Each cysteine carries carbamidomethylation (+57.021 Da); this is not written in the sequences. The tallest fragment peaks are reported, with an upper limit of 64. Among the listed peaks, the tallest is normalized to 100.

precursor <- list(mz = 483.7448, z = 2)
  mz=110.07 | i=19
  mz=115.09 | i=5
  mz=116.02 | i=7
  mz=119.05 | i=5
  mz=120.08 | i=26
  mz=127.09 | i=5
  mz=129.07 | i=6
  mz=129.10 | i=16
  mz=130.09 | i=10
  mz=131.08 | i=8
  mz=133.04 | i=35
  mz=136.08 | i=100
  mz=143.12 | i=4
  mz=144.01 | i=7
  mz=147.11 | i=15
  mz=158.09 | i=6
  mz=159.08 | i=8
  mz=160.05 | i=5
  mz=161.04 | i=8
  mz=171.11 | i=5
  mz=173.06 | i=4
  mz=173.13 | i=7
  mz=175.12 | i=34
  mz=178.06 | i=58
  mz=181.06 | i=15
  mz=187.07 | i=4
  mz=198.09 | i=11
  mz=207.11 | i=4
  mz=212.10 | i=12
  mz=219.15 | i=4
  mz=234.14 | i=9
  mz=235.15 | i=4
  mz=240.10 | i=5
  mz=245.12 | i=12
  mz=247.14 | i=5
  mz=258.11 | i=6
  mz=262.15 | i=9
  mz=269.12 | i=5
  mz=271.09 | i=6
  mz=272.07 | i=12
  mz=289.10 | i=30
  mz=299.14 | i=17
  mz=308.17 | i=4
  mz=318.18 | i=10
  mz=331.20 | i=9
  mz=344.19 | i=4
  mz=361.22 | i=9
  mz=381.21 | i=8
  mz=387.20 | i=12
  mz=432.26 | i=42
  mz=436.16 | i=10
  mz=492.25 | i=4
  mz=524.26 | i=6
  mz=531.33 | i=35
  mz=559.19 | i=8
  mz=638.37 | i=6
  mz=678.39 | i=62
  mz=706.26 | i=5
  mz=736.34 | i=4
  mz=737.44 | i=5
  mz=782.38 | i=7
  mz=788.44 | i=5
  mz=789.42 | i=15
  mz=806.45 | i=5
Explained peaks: {"175.12": "y(1)", "262.15": "y(2)", "361.22": "y(3)", "432.26": "y(4)", "531.33": "y(5)", "678.39": "y(6)", "806.45": "y(7)", "289.10": "b(2)", "436.16": "b(3)", "158.09": "y(1)-17", "245.12": "y(2)-17", "344.19": "y(3)-17", "788.44": "y(7)-18", "789.42": "y(7)-17", "271.09": "b(2)-18", "272.07": "b(2)-17", "133.04": "a(1)", "143.12": "VA-28 internal", "171.11": "VA internal", "219.15": "FV-28 internal", "247.14": "FV internal", "318.18": "FVA internal", "120.08": "F immonium"}
Assignment: CQFVAVSR
How sure: high
Lower-ranked matches: none
Modified residues: only the fixed ones | Mass error: -0.2 ppm | Explained intensity: 45% | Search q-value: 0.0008 | Precursor neutral mass: 965.475 Da | Order taken from the database: none

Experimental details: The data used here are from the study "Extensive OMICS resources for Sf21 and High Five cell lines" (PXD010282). The study covers Spodoptera frugiperda and Trichoplusia ni. Conditions of this sample: strain: Sf21; material: cells; extract: tryptic peptides, high pH reversed-phase prefractionated; method: MaxQuant Andromeda peak list, HCD FTMS. The digestion used trypsin. Processing: isotope clusters collapsed and converted to charge 1; other peaks left as measured.